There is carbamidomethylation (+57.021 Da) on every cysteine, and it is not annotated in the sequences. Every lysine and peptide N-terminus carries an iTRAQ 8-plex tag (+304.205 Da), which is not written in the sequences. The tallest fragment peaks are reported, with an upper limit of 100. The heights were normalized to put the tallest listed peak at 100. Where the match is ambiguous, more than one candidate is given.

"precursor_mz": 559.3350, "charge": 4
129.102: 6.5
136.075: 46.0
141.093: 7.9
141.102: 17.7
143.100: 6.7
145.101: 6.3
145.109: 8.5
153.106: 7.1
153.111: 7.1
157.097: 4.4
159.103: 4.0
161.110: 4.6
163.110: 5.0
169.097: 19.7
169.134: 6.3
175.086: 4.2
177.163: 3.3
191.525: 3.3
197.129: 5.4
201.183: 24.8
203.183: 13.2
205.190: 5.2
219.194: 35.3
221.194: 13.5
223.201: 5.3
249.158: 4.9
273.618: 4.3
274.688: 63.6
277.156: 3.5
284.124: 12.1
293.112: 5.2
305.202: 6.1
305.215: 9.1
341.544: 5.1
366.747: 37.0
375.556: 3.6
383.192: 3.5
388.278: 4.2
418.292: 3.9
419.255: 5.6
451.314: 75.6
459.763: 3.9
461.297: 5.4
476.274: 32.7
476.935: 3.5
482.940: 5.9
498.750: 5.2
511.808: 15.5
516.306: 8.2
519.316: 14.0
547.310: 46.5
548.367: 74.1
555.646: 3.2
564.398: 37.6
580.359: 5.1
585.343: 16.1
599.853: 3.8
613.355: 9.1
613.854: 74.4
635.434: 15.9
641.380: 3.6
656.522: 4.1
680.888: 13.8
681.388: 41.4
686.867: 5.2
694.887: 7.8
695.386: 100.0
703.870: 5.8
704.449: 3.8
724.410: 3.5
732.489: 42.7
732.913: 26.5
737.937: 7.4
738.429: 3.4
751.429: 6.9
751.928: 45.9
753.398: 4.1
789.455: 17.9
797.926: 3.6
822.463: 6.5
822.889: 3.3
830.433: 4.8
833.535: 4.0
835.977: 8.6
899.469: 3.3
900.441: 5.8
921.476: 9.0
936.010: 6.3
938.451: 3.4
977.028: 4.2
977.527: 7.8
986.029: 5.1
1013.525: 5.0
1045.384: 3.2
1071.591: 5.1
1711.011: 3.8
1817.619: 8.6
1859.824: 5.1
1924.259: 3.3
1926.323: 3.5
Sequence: NKNGFGYLPALK 0.99
Mods: only the fixed ones; Molecular formula: C83[13C]21H168N25[15N]3O25; Calculated mass: 2233.3351 Da; Observed mass: 2233.311 Da; Stretches of unproven order: K2-G4
Identified fragments: 136.075 (Y immonium) | 305.215 (cleaved tag) | 366.747 (y4++) | 419.255 (b1+) | 451.314 (y1+) | 511.808 (b4++) | 564.398 (y2+) | 585.343 (b5++) | 613.854 (b6++) | 635.434 (y3+) | 686.867 (b7-NH3++) | 695.386 (b7++) | 732.489 (y4+) | 751.429 (int(KNGF)) | 751.928 (b8++) | 833.535 (b2-H2O+) | 835.977 (b10++)

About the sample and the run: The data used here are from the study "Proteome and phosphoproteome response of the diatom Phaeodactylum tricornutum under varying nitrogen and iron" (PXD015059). The sample comes from Phaeodactylum tricornutum. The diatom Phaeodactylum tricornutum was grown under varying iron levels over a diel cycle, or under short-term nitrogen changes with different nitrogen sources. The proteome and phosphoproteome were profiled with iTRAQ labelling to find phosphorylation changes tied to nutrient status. Experimental condition: material: cells; fraction: fraction 3. Analysis was carried out on LTQ Orbitrap Velos.